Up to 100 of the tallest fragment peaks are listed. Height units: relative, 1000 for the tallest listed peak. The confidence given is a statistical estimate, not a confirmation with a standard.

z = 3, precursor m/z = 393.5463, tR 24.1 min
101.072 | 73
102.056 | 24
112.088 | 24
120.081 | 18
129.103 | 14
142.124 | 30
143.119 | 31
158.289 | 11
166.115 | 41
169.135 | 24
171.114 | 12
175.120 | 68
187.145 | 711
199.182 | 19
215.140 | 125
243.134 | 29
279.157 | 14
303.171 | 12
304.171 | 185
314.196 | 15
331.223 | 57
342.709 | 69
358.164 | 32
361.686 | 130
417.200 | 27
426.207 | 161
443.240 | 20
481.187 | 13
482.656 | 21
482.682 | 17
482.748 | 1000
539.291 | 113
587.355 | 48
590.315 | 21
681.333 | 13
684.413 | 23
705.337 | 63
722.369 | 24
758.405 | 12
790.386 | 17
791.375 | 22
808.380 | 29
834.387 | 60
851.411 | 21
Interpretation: TIIEDFERR (very high)
Modifications: none | Formula: C51H83N15O17 | Calculated monoisotopic mass: 1177.6091 Da | Precursor mass error: +6.7 ppm | Share of listed intensity explained: 85% | Cleavages seen: 7 of 8 | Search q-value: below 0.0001 | Neutral mass: 1177.617 Da | Order not shown by the fragments: F6-E7
Peak identities: {"175.12": "y1", "331.22": "y2", "166.12": "y2^2", "304.17": "y4^2", "722.37": "y5", "361.69": "y5^2", "851.41": "y6", "426.21": "y6^2", "482.75": "y7^2", "539.29": "y8^2", "215.14": "b2", "314.20": "y2-17", "443.24": "y3-17", "590.32": "y4-17", "705.34": "y5-17", "834.39": "y6-17", "417.20": "y6-18^2", "187.15": "a2", "243.13": "internal IE", "358.16": "internal IED", "102.06": "Imm-E", "112.09": "Imm-R-17", "120.08": "Imm-F"}

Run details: Conditions of this sample: material: cells; genotype: wild type; treatment: electron donor: ethanol; dose: 20 mM; medium: sulfate basal medium with cobalt and vitamin B12; time: mid-exponential phase. The proteins underwent trypsin digestion. Acquisition: HCD on Orbitrap Exploris 480.